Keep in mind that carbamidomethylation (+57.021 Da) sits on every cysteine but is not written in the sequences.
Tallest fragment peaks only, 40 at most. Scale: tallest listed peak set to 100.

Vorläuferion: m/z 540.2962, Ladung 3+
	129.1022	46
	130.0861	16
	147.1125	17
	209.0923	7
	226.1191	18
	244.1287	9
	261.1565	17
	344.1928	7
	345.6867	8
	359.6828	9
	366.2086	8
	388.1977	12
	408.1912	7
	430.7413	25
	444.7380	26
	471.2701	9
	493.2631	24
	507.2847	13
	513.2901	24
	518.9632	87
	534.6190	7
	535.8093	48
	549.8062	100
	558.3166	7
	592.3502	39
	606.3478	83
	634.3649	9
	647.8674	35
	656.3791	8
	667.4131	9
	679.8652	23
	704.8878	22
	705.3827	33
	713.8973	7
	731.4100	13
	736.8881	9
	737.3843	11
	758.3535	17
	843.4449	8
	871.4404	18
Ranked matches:
- FRREEGIPLLM(+15.99)NK - near certain
Modified residues: oxidation on M11 | Elemental formula: C71H119N21O20S | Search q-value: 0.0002 | Observed mass: 1617.867 Da
Fragment annotation:
129.1022: y1-18
130.0861: y1-17
147.1125: y1
244.1287: y2-17
261.1565: y2
344.1928: y3-64
359.6828: b5^2
366.2086: y6^2
388.1977: b6^2
408.1912: y3
444.7380: b7^2
493.2631: b8^2
518.9632: prec-64^3
534.6190: prec-17^3
549.8062: b9^2
606.3478: b10^2
634.3649: y5
667.4131: y6-64
679.8652: b11^2
731.4100: y6
736.8881: b12^2
737.3843: b12^2 M+1
758.3535: b6-17
871.4404: b7-17

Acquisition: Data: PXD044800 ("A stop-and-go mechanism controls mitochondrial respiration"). Organism of origin: Saccharomyces cerevisiae. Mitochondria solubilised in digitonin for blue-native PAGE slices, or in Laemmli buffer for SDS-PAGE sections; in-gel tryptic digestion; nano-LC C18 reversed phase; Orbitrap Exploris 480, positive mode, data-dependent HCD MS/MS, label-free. Conditions of this sample: material: mitochondria. Proteins were proteolysed with trypsin. The instrument used was Orbitrap Exploris 480.